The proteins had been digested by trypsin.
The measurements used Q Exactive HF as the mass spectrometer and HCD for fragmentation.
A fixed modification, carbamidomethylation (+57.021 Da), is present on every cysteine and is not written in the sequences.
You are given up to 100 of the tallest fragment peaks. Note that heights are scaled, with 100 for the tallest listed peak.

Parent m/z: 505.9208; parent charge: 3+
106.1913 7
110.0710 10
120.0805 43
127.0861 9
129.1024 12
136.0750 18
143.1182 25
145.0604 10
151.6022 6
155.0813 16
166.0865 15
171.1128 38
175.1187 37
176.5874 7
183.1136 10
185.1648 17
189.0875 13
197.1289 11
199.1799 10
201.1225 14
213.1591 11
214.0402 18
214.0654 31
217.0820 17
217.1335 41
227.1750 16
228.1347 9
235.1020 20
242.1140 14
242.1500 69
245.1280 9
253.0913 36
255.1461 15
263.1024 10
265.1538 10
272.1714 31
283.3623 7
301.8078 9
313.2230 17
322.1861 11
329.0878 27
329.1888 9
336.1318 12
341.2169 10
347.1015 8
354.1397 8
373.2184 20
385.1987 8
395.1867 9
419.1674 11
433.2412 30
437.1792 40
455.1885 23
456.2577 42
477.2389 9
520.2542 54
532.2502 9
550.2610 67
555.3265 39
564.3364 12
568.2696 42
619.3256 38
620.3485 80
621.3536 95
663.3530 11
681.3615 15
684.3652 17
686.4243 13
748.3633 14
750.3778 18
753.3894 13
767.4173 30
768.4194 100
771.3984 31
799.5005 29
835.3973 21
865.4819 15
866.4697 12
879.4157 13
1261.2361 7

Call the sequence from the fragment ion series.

The neutral mass calculated from the precursor m/z 505.9208 and charge 3+ is 1514.741 Da.

Start at 19.018 (water plus a proton) and follow the y series from the C-terminus:
y1 175.1187: +156.1009 = R
y2 272.1714: +97.0527 = P
y3 373.2184: +101.0470 = T
y4 520.2542: +147.0358 = M(+15.99)
y5 619.3256: +99.0714 = V
y6 748.3633: +129.0377 = E
y7 835.3973: +87.0340 = S
Final y -> MH+: 680.35 = an open gap

Start at 1.007 (a proton) and follow the b series from the N-terminus:
b2 253.0913: +252.0840 = perhaps D + H (order unknown)
b3 354.1397: +101.0484 = T
b4 455.1885: +101.0488 = T
b5 568.2696: +113.0811 = L/I
b6 681.3615: +113.0919 = L/I

These singly charged ions give only part of the sequence: [gap 252.0840]TTLLSEVM[Oxidation]TPR. L is written for L/I.

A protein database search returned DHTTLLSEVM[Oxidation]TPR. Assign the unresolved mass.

DH weighs 252.086, for the gap of 252.0840.
The peptide's calculated mass is 1514.740 Da.

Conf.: 99%
Peaks accounted for: 175.12 y1, 272.17 y2, 373.22 y3, 520.25 y4, 619.33 y5, 748.36 y6, 835.40 y7, 253.09 b2, 354.14 b3, 455.19 b4, 568.27 b5, 681.36 b6, 255.15 y2-17, 456.26 y4-64, 555.33 y5-64, 684.37 y6-64, 771.40 y7-64, 336.13 b3-18, 437.18 b4-18, 550.26 b5-18, 663.35 b6-18, 750.38 b7-18, 879.42 b8-18, 110.07 H immonium